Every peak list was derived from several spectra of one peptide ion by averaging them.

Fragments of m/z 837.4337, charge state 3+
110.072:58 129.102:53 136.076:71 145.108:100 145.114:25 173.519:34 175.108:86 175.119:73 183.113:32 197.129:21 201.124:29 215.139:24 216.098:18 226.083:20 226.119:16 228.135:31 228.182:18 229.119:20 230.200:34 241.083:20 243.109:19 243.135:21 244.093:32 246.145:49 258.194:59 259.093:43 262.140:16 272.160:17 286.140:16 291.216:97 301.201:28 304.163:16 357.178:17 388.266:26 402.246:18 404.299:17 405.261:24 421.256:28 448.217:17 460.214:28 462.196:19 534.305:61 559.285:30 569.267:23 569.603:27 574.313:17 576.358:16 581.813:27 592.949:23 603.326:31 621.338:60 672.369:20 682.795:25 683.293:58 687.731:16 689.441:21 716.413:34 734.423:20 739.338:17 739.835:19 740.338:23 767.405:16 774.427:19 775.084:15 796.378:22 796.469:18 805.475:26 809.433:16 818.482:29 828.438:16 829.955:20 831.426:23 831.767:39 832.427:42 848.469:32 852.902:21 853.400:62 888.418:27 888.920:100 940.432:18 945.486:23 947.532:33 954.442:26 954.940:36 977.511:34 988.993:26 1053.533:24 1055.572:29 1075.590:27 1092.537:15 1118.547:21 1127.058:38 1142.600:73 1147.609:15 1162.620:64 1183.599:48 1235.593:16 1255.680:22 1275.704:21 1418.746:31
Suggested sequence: (+144.10)-LFESINEEELSQEELK(+144.10)ER
Est. probability: 99%
Modifications: an iTRAQ 4-plex tag on the N-terminus and an iTRAQ 4-plex tag on K16 | Calculated monoisotopic mass: 2509.2791 Da | Residues whose order the peaks leave open: none
Peak labels: y1+ 175.119 | y2+ 304.163 | y3+ 576.358 | y4+ 689.441 | y5+ 818.482 | y6+ 947.532 | y7+ 1075.590 | y8+ 1162.620 | y8++ 581.813 | y9+ 1275.704 | y11++ 767.405 | y14++ 945.486 | y15++ 988.993 | y16++ 1053.533 | y17++ 1127.058 | b1+ 258.194 | b2+ 405.261 | b3+ 534.305 | b4+ 621.338 | b5+ 734.423 | b6+ 848.469 | b7+ 977.511 | b9+ 1235.593 | y17-NH3++ 1118.547 | b4-H2O+ 603.326 | b5-H2O+ 716.413 | a1+ 230.200 | prec-H2O+++ 831.426 | prec-NH3+++ 831.767 | internal INE 357.178 | intact tag 145.108

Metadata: Sample origin: Plasmodium falciparum. Fragmentation used: HCD.